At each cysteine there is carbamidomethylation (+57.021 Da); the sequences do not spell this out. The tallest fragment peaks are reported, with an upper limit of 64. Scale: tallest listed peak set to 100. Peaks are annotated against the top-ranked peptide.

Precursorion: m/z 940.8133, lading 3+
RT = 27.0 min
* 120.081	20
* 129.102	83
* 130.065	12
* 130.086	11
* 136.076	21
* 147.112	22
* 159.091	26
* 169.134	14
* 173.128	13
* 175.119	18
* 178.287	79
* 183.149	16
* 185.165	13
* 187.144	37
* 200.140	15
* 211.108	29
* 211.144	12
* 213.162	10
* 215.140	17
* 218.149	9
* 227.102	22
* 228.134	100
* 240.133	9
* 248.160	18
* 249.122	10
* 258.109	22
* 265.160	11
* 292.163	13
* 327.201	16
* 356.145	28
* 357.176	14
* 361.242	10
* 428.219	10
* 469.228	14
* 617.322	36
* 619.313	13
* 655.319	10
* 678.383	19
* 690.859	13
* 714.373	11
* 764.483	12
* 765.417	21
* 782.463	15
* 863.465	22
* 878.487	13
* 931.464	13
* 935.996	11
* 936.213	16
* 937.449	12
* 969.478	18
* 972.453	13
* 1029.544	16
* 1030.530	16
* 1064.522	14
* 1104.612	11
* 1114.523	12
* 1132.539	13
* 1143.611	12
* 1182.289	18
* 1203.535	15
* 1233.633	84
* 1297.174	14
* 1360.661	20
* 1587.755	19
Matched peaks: 147.112: y1 +K, 248.160: y2 +T, 361.242: y3 +L, 678.383: y6 +SMV, 765.417: y7 +S, 878.487: y8 +I, 1233.633: y11 +PEE, 617.322: y11++, 690.859: y12++ +F, 1297.174: y22++, 228.134: b2 +VQ, 327.201: b3 +V, 619.313: b5 +EY, 1064.522: b9, 129.102: y1-H2O, 130.086: y1-NH3, 211.108: b2-NH3, 200.140: a2, 356.145: int PEE, 357.176: int QVE, 469.228: int PEEI, 120.081: immonium F, 136.076: immonium Y
Proposed sequence: VQVEYKGEMKTFFPEEISSMVLTK
Conf.: confident, 99%
PTMs: none
Formula: C128H202N28O39S2
Calculated mass: 2819.4125 Da
Neutral mass: 2819.418 Da
Residues the ladder does not order: V1-Q2, E4-Y5, K6-M9, K10-F12, P14-E16, S19-V21

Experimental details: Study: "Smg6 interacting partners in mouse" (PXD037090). organism=Mus musculus. Experimental condition: material: chromatoid body from testis; genotype: Smg6 germ-cell conditional knockout (Ngn3-Cre); extract: DDX4 immunoprecipitation (chromatoid body isolation). The protein sample was treated with trypsin for digestion. How were the spectra acquired? On LTQ Orbitrap Elite, using HCD.